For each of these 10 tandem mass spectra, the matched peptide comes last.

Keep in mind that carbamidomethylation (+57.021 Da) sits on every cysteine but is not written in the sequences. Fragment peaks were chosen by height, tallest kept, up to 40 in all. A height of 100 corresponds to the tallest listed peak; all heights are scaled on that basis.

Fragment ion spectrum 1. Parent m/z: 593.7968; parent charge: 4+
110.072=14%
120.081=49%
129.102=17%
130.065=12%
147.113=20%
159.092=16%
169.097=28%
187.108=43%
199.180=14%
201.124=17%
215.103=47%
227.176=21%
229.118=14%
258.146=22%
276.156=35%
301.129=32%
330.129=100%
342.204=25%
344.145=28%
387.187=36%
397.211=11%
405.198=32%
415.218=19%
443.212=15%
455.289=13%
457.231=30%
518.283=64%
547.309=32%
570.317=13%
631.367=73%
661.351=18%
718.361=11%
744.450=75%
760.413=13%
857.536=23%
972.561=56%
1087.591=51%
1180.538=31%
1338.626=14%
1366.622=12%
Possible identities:
  YHINSIHAEDWFVVNPTTTK [90%]
Modifications: none
Protein's organism: Rattus norvegicus
Matched peaks: imm. H 110.072, imm. F 120.081, y1-H2O 129.102, y1 147.113, imm. W 159.092, b2 301.129, y5 547.309, y6 661.351, y7 760.413, b10 1180.538, a11 1338.626, b11 1366.622

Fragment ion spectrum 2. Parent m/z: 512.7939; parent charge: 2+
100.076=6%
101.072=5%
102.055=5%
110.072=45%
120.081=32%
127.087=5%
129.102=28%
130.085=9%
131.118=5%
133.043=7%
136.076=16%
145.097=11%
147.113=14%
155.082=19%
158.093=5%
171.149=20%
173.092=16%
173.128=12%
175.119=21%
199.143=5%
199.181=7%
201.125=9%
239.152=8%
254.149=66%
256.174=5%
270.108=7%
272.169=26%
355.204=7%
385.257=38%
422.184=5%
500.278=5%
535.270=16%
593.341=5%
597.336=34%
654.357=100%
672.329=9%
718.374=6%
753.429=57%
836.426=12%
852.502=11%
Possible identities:
  ATVVGPDIPR [99%]
Modifications: none
Protein's organism: Rattus norvegicus
Matched peaks: a2 145.097, b2-H2O 155.082, y1-NH3 158.093, int VV-CO 171.149, b2 173.092, int TV-CO 173.128, y1 175.119, int VV 199.143, int TV 201.125, b3-H2O 254.149, int GPD 270.108, y2 272.169, y3 385.257, y4 500.278, y5 597.336, y6 654.357, y8 852.502

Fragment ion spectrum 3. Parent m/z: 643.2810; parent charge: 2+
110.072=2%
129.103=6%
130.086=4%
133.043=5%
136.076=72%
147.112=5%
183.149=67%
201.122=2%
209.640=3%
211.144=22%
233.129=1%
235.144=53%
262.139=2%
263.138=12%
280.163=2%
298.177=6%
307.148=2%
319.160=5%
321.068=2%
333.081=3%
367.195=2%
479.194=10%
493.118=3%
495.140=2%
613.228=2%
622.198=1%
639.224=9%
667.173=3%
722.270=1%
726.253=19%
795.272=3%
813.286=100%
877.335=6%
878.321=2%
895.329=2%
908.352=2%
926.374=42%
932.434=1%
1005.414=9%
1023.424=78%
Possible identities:
  VLTADFCDGCK [90%]
Modifications: only the fixed ones
Protein's organism: Rattus norvegicus
Matched peaks: y1-H2O 129.103, y1-NH3 130.086, imm. C(cam) 133.043, y1 147.112, y2 307.148, y4 479.194, y5-NH3 622.198, y5 639.224

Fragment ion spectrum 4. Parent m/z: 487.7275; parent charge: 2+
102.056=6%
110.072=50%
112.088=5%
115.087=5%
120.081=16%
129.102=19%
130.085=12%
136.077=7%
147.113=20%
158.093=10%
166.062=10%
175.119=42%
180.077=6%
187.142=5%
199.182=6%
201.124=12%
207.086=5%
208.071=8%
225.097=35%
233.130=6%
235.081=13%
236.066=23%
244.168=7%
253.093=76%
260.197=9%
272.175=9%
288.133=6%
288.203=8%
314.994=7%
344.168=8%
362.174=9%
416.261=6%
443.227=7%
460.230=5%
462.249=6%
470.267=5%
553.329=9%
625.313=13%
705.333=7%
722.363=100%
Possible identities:
  DHPYTWR [99%]
Modifications: none
Protein's organism: Rattus norvegicus
Matched peaks: imm. H 110.072, imm. R-NH3 112.088, imm. Y 136.077, y1-NH3 158.093, y1 175.119, a2 225.097, b2-H2O 235.081, b2 253.093, int TW 288.133, y2-NH3 344.168, int PYT 362.174, y3 462.249, y4 625.313, y5-NH3 705.333, y5 722.363

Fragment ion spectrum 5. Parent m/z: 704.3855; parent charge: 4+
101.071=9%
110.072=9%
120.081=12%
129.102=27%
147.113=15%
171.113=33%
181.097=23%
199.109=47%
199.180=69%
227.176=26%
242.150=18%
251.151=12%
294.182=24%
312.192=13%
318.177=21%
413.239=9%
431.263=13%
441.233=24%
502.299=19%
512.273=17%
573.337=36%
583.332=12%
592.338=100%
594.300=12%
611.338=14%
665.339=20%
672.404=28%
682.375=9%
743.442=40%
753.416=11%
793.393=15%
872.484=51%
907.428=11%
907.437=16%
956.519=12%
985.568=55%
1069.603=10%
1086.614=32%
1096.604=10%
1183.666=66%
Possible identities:
  LHGTAGGAQNLSALGALVNLSNAHLSSIK [90%]
Modifications: none
Protein's organism: Rattus norvegicus
Matched peaks: imm. Q 101.071, imm. H 110.072, y1-H2O 129.102, y1 147.113, b2 251.151, b7 594.300, b8 665.339, b9 793.393, b10 907.437, y9 956.519, y10 1069.603

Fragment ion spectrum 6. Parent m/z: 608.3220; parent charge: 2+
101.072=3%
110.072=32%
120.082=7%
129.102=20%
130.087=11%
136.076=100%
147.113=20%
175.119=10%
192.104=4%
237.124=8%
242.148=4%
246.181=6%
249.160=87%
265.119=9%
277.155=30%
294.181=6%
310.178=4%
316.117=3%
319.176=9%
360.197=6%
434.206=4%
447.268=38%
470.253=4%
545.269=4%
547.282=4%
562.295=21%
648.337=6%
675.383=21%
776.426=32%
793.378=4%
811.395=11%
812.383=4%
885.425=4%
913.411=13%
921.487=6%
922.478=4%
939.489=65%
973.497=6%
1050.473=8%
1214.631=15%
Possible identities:
  YIYTIDGSRK [99%]
Modifications: none
Protein's organism: Rattus norvegicus
Matched peaks: y1-H2O 129.102, y1-NH3 130.087, imm. Y 136.076, y1 147.113, int YT-CO 237.124, a2 249.160, int YT 265.119, b2 277.155, y4 447.268, y8 2+ 470.253, y5-NH3 545.269, y5 562.295, y6 675.383, y7 776.426, y8-H2O 921.487, y8 939.489

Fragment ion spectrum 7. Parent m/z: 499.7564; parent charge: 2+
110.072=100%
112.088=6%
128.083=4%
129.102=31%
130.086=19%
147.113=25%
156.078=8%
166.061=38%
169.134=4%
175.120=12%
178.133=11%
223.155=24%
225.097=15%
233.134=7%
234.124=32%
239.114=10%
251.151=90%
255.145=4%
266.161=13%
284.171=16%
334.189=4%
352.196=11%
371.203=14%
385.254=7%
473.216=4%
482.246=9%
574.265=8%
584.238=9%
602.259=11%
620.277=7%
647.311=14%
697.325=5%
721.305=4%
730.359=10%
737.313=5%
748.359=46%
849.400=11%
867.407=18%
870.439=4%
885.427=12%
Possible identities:
  LHTFESHK [99%]
Modifications: none
Protein's organism: Rattus norvegicus
Matched peaks: imm. H 110.072, y1-H2O 129.102, y1-NH3 130.086, y1 147.113, a2 223.155, int SH 225.097, int HT 239.114, b2 251.151, y2-H2O 266.161, y2 284.171, b3-H2O 334.189, b3 352.196, y3 371.203, y5 647.311, b6-H2O 697.325, y6-H2O 730.359, y6 748.359, y7-H2O 867.407, y7 885.427

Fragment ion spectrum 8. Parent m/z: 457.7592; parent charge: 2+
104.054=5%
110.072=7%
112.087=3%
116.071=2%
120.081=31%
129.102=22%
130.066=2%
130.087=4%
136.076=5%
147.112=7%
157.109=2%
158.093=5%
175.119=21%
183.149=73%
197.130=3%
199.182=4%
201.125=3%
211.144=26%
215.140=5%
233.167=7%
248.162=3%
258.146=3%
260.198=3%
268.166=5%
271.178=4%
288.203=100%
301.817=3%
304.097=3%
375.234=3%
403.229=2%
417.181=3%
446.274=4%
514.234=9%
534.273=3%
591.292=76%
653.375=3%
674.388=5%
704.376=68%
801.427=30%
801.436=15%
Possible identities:
  IPLGMDLR [99%]
Modifications: none
Protein's organism: Rattus norvegicus
Matched peaks: imm. M 104.054, imm. R-NH3 112.087, y1-H2O 157.109, y1-NH3 158.093, y1 175.119, a2 183.149, b2 211.144, int PLG 268.166, y2-NH3 271.178, y2 288.203, int GMD 304.097, y3 403.229, int LGMD 417.181, int PLGMD 514.234, y4 534.273, y5 591.292, y6 704.376, y7 801.427

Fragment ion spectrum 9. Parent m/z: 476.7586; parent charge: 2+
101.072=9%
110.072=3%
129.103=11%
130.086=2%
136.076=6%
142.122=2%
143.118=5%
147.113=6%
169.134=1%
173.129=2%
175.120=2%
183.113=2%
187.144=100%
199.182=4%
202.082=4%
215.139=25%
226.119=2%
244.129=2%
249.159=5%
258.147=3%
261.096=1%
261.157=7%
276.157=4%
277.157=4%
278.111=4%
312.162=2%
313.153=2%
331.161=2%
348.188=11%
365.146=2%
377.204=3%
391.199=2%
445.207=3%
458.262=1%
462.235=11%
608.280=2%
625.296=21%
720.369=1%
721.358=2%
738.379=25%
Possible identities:
  TLIESFSR [85%]
Modifications: none
Protein's organism: Rattus norvegicus
Matched peaks: y1 175.120, a2 187.144, b2 215.139, y5 2+ 313.153, y5 625.296, y6-H2O 720.369, y6-NH3 721.358, y6 738.379

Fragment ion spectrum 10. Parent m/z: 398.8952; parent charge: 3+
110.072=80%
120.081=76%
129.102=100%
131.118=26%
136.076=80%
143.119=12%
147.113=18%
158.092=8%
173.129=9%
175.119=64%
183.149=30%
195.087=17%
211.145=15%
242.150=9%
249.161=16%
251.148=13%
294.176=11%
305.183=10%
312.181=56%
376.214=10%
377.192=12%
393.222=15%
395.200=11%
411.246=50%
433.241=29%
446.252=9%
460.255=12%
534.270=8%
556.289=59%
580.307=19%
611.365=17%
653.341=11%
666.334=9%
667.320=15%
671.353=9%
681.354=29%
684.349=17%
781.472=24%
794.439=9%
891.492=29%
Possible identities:
  YLHGLSIVHR [99%]
Modifications: none
Matched peaks: imm. H 110.072, imm. Y 136.076, y1-NH3 158.092, y1 175.119, int HG 195.087, a2 249.161, y2 312.181, prec-NH3 3+ 393.222, y3 411.246, y5 611.365, b6-H2O 653.341, b6 671.353, y7 781.472

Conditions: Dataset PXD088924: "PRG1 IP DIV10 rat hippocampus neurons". The sample was prepared from Rattus norvegicus. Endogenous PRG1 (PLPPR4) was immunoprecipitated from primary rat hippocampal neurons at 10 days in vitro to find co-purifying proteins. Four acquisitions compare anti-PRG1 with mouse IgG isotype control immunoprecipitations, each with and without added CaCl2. Proteins were digested with trypsin. These spectra were measured on Q Exactive HF-X. Note that fragments of known charge are reported as if singly charged.